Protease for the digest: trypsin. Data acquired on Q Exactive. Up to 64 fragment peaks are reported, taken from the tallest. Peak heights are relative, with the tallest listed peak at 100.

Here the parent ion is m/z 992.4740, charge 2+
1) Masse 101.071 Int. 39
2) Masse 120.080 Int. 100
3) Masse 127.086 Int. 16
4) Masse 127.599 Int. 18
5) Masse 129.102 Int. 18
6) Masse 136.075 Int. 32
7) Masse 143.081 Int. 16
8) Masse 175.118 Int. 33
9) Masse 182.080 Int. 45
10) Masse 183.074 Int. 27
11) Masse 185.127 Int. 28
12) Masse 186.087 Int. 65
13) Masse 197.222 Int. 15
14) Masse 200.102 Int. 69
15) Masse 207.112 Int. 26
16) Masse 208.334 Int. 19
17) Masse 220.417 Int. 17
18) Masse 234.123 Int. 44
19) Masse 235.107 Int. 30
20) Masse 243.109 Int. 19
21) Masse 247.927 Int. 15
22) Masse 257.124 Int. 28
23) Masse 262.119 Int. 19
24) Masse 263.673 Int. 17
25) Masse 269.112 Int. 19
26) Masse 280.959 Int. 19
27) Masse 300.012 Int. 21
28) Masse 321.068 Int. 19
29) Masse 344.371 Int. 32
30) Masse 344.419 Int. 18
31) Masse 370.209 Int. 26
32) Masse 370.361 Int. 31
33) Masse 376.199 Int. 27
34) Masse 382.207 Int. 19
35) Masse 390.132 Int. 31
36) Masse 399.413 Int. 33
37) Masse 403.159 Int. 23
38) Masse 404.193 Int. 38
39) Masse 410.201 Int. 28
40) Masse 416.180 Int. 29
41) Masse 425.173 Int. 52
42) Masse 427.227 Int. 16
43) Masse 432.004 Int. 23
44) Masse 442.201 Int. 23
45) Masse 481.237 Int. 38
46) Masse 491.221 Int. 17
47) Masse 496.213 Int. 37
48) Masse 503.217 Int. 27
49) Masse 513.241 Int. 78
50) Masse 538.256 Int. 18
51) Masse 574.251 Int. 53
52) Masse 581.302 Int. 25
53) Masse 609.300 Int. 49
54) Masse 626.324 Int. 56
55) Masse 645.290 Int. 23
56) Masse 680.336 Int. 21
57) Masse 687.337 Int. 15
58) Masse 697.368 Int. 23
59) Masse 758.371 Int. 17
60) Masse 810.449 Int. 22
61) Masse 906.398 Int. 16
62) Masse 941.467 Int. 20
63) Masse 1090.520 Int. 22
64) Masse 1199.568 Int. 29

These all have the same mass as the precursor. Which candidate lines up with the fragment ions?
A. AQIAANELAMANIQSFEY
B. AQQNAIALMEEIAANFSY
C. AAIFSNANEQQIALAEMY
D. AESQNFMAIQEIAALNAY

Selected: B, AQQNAIALMEEIAANFSY. How many b and y ions match? 2 for A, 10 for B, 2 for C and 2 for D.

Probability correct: 99%
Identified fragments: 101.071: Q immonium; 120.080: F immonium; 136.075: Y immonium; 182.080: y1+; 183.074: b2-NH3+; 200.102: b2+; 257.124: internal AAN; 269.112: y2+; 370.209: internal NAIA; 390.132: internal MEE; 404.193: internal AANF; 416.180: y3+; 425.173: b4-NH3+; 427.227: internal QNAI; 442.201: b4+; 496.213: b5-NH3+; 503.217: internal LMEE; 513.241: b5+; 609.300: b6-NH3+; 626.324: b6+; 680.336: b7-NH3+; 697.368: b7+; 810.449: b8+; 1199.568: b11+